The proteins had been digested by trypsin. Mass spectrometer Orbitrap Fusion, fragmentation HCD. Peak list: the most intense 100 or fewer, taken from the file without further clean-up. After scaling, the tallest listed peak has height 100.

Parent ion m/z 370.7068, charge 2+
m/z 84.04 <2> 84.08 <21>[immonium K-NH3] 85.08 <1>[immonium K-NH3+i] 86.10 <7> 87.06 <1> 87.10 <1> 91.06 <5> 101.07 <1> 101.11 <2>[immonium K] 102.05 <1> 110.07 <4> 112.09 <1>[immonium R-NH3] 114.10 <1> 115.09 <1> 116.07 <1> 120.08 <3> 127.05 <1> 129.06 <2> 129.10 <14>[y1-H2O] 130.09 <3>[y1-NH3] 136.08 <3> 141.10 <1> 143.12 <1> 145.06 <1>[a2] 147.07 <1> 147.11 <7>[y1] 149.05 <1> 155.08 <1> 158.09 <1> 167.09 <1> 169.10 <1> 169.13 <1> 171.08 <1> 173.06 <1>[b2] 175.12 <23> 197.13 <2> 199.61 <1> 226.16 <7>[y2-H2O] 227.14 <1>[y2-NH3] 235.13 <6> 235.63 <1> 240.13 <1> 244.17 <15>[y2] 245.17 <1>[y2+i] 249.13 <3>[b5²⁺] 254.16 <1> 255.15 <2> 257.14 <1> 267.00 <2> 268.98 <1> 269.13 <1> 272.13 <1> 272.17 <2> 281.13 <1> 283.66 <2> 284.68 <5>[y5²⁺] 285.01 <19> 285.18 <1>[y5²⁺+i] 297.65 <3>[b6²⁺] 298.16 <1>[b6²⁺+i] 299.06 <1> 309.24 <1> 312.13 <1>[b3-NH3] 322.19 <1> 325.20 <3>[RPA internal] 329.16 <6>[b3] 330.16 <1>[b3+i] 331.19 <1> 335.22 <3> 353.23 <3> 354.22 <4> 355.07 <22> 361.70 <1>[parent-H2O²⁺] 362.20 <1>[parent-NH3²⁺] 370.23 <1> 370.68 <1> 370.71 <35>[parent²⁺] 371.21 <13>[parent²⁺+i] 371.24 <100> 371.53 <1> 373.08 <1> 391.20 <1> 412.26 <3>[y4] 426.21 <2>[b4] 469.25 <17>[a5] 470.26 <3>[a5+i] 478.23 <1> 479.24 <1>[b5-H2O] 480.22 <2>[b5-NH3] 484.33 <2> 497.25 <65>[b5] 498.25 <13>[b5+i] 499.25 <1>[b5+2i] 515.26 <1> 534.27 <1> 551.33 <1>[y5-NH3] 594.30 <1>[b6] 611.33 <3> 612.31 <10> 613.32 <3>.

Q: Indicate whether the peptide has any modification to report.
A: No reportable modification.

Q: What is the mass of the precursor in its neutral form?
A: A neutral mass of 739.399 Da follows from (m/z − 1.00728) × 2.

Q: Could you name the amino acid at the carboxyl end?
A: Lysine, symbol K.

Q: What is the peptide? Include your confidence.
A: GDRPAPK - 90%

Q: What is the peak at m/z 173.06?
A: m/z: 173.06 | Ion: b2 | Description: the first 2 residues (GD), charge 1+

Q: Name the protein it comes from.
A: ATPase family AAA domain-containing protein 3A (ATAD3A, Q9NVI7), residues 38 to 44; number of other genes with the same peptide: 1.

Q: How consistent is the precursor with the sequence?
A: Error +1.8 ppm vs. calculated m/z 370.7061.

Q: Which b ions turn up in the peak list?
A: b2, b3, b4, b5 and b6.